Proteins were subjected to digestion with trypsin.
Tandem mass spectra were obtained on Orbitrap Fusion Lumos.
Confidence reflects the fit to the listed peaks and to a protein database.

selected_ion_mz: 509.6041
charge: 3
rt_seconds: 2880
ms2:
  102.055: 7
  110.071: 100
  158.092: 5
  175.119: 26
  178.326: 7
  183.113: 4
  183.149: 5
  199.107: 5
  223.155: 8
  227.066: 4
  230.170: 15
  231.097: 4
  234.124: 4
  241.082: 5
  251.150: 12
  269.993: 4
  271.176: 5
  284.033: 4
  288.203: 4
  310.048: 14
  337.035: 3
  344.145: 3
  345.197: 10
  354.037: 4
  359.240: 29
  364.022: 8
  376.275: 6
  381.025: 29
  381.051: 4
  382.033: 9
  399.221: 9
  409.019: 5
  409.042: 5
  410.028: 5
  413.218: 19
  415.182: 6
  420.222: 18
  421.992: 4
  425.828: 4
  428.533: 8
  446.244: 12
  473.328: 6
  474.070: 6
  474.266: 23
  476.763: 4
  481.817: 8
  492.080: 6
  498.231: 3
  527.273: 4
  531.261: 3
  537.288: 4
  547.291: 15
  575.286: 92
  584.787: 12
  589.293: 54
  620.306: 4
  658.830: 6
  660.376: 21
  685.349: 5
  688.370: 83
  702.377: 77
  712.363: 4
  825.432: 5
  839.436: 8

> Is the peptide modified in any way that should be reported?
Yes, it is modified: a TMT 6/10/11-plex tag on the N-terminus and deamidation on Q3.

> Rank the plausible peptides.
1. [TMT6plex]-DTQ[Deamidated]LHLDDALR (confidence 99%)

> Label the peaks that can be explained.
110.071 immonium H | 158.092 y1-NH3+ | 175.119 y1+ | 223.155 int LH-CO | 230.170 intact tag | 231.097 int TQ[Deamidated] | 251.150 int LH | 271.176 y2-NH3+ | 288.203 y2+ | 344.145 int LDD | 345.197 b1+ | 359.240 y3+ | 413.218 b5++ | 415.182 int LDDA | 420.222 y7++ | 446.244 b2+ | 474.266 y4+ | 476.763 y8++ | 527.273 b7++ | 547.291 a3+ | 575.286 b3+ | 584.787 b8++ | 589.293 y5+ | 620.306 b9++ | 660.376 a4+ | 685.349 y6-NH3+ | 688.370 b4+ | 702.377 y6+ | 825.432 b5+ | 839.436 y7+

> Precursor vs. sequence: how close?
The error is -2.3 ppm relative to the theoretical m/z of 509.6053.

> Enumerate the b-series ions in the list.
b1, b2, b3, b4, b5, b7, b8 and b9.

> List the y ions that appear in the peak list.
y1, y2, y3, y4, y5, y6, y7 and y8.

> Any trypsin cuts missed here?
No missed cleavages.